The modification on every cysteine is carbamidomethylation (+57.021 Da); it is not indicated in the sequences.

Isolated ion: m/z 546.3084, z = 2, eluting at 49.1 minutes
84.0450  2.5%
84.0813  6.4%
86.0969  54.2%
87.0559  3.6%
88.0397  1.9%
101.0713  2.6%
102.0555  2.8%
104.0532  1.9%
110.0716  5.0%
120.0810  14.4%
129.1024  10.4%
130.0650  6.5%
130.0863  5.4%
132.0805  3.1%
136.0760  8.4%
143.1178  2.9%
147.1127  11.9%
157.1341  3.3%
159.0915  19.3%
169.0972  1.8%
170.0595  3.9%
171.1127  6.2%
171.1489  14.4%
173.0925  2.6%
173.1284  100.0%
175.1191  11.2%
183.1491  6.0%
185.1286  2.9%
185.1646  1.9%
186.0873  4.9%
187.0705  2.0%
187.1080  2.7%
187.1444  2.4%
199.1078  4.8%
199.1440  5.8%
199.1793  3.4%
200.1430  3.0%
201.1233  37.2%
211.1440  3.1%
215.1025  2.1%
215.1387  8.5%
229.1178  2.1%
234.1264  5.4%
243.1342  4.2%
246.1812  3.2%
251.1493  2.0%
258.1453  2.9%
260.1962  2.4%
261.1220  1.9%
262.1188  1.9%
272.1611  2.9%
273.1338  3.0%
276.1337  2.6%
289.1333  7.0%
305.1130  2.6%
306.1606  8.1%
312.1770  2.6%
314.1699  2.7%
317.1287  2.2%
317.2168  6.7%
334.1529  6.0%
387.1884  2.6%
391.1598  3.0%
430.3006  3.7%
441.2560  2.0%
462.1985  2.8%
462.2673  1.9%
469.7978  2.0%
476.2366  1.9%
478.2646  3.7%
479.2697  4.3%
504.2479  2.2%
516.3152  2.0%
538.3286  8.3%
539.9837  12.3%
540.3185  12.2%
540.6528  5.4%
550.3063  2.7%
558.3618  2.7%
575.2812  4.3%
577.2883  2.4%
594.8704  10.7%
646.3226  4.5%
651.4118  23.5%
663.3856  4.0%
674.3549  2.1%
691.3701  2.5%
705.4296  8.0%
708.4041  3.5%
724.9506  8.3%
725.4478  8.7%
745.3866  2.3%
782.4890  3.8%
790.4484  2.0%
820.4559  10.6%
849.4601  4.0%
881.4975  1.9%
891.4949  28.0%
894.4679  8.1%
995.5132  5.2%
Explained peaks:
- 147.1127: y1 +K
- 246.1812: y2 +V
- 317.2168: y3 +A
- 430.3006: y4 +L
- 558.3618: y5 +Q
- 705.4296: y6 +F
- 820.4559: y7 +D
- 891.4949: y8 +A
- 201.1233: b2 +SL
- 272.1611: b3 +A
- 387.1884: b4 +D
- 129.1024: y1-H2O
- 130.0863: y1-NH3
- 173.1284: a2
- 143.1178: internal AV-CO
- 157.1341: internal LA-CO
- 171.1127: internal AV
- 185.1286: internal LA
- 187.0705: internal AD
- 276.1337: internal FQ
- 391.1598: internal DFQ
- 462.1985: internal ADFQ
- 504.2479: internal DFQL
- 84.0450: Imm-Q-NH3
- 84.0813: Imm-K-NH3
- 86.0969: Imm-L/I
- 88.0397: Imm-D
- 101.0713: Imm-Q
- 120.0810: Imm-F
ID: SLADFQLAVK
Confidence: 99%
Also possible: none
PTMs: none; Formula: C50H82N12O15; Error: -0.0 ppm; Taxon: Psylliodes chrysocephalus; Neutral mass: 1090.602 Da

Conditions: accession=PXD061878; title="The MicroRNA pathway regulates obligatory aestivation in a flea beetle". The sample derives from Psylliodes chrysocephalus. Recorded for this sample: material: whole body, adult females (pool of 4). Enzymatic digestion was performed using trypsin. The mass spectrometer used was Q Exactive, with HCD as the fragmentation method.